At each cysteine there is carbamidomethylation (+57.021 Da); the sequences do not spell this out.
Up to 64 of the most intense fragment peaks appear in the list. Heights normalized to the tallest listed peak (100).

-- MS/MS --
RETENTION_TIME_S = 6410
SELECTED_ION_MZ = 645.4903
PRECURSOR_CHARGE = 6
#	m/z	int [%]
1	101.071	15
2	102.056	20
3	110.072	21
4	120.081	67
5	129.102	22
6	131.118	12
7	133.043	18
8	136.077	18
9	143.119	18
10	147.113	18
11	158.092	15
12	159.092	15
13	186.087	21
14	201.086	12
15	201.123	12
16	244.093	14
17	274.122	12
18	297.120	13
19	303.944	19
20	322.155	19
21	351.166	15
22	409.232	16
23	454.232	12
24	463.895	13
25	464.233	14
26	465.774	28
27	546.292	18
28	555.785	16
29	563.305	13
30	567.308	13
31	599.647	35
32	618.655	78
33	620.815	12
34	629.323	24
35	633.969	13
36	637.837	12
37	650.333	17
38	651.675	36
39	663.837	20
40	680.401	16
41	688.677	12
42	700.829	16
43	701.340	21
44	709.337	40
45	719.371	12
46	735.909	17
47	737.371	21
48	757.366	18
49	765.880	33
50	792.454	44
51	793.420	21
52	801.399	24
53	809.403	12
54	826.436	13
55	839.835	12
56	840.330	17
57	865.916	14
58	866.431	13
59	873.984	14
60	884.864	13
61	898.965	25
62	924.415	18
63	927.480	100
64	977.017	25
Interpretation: QGFKDNLHAVFCLAENAVGPNATRPDDIHLLYSGK (prob. 90%)
Molecular formula: C171H263N49O52S
Bond coverage: 17 of 34
Taxon: Mus musculus
Neutral mass: 3866.898 Da
Order not shown by the fragments: Q1-G2, F3-V10, N16-A17, P20-N21, A22-D27, Y32-G34
Labelled peaks: 101.07 -> a1+, 102.06 -> immonium E, 110.07 -> immonium H, 120.08 -> immonium F, 129.10 -> y1-H2O+, 133.04 -> immonium C(cam), 136.08 -> immonium Y, 147.11 -> y1+, 158.09 -> a2+, 186.09 -> b2+, 201.09 -> internal-AE, 244.09 -> internal-EN, 274.12 -> internal-CL, 409.23 -> y7++, 454.23 -> y4+, 465.77 -> y8++, 555.79 -> b10++, 567.31 -> y5+, 599.65 -> y16+++, 618.66 -> y17+++, 620.82 -> b11-NH3++, 629.32 -> b11++, 651.68 -> y18+++, 680.40 -> y6+, 700.83 -> b12-NH3++, 709.34 -> b12++, 757.37 -> b13-NH3++, 765.88 -> b13++, 793.42 -> y14++, 801.40 -> b14++, 865.92 -> b15++, 898.97 -> y16++, 927.48 -> y17++, 977.02 -> y18++

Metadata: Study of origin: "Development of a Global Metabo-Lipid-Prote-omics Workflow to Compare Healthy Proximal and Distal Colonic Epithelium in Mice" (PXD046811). The sample analysed here came from Mus musculus. Experimental condition: genotype: wild type; health: healthy. The enzyme used for digestion was trypsin. The fragmentation method was HCD, and the measurements were made on Q Exactive HF-X.